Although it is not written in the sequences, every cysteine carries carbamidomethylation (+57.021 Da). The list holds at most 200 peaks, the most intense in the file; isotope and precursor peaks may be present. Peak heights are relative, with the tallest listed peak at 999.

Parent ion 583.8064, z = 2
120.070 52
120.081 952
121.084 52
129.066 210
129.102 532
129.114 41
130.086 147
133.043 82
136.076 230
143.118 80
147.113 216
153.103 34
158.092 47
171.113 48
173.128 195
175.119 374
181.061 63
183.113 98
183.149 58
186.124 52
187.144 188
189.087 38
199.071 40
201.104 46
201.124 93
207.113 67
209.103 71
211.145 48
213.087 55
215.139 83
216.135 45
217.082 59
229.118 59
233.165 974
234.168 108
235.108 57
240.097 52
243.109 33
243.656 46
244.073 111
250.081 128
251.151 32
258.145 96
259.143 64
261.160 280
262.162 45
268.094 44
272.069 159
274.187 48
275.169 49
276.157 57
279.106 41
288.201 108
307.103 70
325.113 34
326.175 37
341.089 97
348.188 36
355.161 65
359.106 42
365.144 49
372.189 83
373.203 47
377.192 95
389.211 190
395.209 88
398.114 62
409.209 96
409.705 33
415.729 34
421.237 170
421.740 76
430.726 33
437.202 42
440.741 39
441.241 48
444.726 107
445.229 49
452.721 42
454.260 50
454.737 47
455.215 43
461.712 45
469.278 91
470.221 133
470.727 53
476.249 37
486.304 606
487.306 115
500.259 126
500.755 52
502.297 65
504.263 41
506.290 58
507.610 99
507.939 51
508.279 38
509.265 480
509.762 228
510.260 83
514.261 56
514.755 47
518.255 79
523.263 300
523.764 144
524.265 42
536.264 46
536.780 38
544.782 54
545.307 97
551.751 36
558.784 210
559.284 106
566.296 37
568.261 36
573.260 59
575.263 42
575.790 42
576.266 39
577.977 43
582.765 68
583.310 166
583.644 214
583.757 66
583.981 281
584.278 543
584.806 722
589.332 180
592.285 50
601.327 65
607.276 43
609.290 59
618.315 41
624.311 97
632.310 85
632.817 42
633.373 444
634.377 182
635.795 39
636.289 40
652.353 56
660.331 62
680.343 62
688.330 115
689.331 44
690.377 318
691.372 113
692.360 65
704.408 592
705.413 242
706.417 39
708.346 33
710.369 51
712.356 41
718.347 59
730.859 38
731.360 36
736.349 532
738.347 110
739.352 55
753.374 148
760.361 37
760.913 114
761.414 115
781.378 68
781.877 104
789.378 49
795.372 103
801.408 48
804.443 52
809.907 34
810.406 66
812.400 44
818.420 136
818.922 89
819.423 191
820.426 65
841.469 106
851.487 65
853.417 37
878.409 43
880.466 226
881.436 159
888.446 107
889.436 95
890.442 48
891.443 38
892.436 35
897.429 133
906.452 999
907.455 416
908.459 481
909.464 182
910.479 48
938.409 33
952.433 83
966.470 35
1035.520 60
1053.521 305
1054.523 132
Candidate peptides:
* IFSETSLNQK (99%)
Modifications: none | Chemical formula: C51H83N13O18 | Share of listed intensity explained: 29% | Bond coverage: 9 of 9 | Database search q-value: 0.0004 | Protein match: Vitellogenin domain-containing protein (pum2, A0A8C4GTF6) | Neutral mass: 1165.598 Da | Residues the ladder does not order: none
Peak labels: 120.081: imm(F); 121.084: imm(F) 13C; 129.102: y(1)-H2O; 130.086: y(1)-NH3; 147.113: y(1); 233.165: a(2); 234.168: a(2) 13C; 258.145: y(2)-NH3; 261.160: b(2); 262.162: b(2) 13C; 275.169: y(2); 348.188: b(3); 372.189: y(3)-NH3; 389.211: y(3); 444.726: y(8)-H2O(2+); 445.229: y(8)-H2O(2+) 13C; 502.297: y(4); 518.255: y(9)-H2O(2+); 589.332: y(5); 690.377: y(6); 801.408: y(7)-H2O; 819.423: y(7); 820.426: y(7) 13C; 888.446: y(8)-H2O; 889.436: y(8)-NH3; 890.442: y(8)-NH3 13C; 891.443: y(8)-NH3 13C2; 906.452: y(8); 907.455: y(8) 13C; 1035.520: y(9)-H2O; 1053.521: y(9); 1054.523: y(9) 13C
Probably co-isolated: LDTHRDGLHAFPITR (3+, m/z 583.64): 175.119: y(1); 229.118: b(2); 486.304: y(4); 633.373: y(5); 704.408: y(6); 738.347: b(6); 795.372: b(7); 841.469: y(7); 908.459: b(8)

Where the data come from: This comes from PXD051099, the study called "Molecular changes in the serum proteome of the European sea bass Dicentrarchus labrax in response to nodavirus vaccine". The sample is from Dicentrarchus labrax. Sample conditions: material: blood serum. The protein sample was treated with trypsin for digestion. Instrument: Orbitrap Exploris 480.